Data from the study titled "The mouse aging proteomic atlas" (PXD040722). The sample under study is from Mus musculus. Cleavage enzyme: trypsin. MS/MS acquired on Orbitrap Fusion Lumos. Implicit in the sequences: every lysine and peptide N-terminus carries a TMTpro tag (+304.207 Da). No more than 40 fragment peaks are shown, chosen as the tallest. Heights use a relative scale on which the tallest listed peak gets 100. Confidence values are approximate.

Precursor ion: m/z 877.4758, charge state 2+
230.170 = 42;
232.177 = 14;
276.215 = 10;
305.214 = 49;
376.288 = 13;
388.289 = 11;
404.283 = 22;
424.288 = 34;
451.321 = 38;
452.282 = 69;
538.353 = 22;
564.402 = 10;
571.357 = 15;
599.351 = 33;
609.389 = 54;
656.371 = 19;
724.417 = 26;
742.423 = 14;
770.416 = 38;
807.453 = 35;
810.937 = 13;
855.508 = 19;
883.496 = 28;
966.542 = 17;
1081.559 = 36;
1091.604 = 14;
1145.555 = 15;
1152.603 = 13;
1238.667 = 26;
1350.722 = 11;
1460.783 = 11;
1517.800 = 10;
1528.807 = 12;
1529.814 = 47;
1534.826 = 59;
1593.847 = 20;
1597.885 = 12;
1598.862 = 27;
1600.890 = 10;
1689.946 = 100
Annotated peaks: 305.214 whole tag, 424.288 a1, 451.321 y1, 452.282 b1, 538.353 y2, 571.357 a2, 599.351 b2, 609.389 y3, 656.371 b3, 724.417 y4, 742.423 a4, 770.416 b4, 807.453 y5-CH4SO, 855.508 a5, 883.496 b5, 966.542 b6-CH4SO, 1081.559 y7-NH3, 1091.604 y8-CH4SO, 1145.555 b7, 1152.603 b8-CH4SO, 1238.667 y9-CH4SO
Leading candidate: FFGNLM(+15.99)DASK
Chance of being right: 0.99
Elemental formula: C67[13C]14H126N14[15N]4O22S
Monoisotopic mass: 1752.9366 Da
Intensity explained: 57%
Backbone bonds with an ion: 9 of 9
Protein match: Phosphoglucomutase-1 (Pgm1, Q9D0F9)
Protein positions: 361-370
Species: Mus musculus
Neutral mass: 1752.937 Da
Residues the ladder does not order: none